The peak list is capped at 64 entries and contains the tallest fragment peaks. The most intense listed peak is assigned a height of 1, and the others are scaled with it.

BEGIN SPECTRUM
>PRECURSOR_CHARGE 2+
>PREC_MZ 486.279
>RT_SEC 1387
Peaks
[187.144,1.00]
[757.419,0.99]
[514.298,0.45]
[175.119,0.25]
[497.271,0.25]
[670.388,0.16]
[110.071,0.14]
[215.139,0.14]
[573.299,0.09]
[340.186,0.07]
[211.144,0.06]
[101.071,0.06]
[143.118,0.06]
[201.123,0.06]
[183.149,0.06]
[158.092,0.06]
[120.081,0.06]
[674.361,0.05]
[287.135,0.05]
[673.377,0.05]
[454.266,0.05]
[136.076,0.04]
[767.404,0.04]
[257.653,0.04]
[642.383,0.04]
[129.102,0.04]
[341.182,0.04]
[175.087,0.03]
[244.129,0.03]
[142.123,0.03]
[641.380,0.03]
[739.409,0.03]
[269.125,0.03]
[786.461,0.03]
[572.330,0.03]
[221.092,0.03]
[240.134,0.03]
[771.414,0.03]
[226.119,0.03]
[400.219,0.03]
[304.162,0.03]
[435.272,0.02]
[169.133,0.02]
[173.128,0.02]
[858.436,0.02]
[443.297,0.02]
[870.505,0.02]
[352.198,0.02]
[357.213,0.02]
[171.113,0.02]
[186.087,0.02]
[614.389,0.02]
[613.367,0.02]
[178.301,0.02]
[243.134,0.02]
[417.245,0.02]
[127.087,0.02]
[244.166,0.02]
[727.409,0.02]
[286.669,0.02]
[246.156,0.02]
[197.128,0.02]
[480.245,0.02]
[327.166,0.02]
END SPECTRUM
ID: TLSGVPLER (confidence 99%)
Molecular formula: C42H74N12O14
Cleavages seen: 8 of 8
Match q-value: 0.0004
From protein: Laminin subunit alpha (O3P69_010835, A0AAW0TGI6)
Observed mass: 970.543 Da
Fragment matches: 187.144 (a2), 757.419 (y7), 514.298 (y4), 175.119 (y1), 497.271 (y4-17), 670.388 (y6), 215.139 (b2), 340.186 (internal PLE), 211.144 (internal PL), 201.123 (internal LS), 183.149 (internal PL-28), 158.092 (y1-17), 287.135 (y2-17), 257.653 (y4^2+), 341.182 (b4-18), 244.129 (internal SGV), 739.409 (y7-18), 226.119 (internal SGV-18), 400.219 (y3-17), 304.162 (y2), 173.128 (internal LS-28), 870.505 (y8), 357.213 (internal LSGV), 613.367 (y5), 243.134 (internal LE), 417.245 (y3), 197.128 (b2-18)

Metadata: The sample material stems from Scylla paramamosain. Enzyme: trypsin. Spectra were recorded on Orbitrap Fusion Lumos using HCD fragmentation.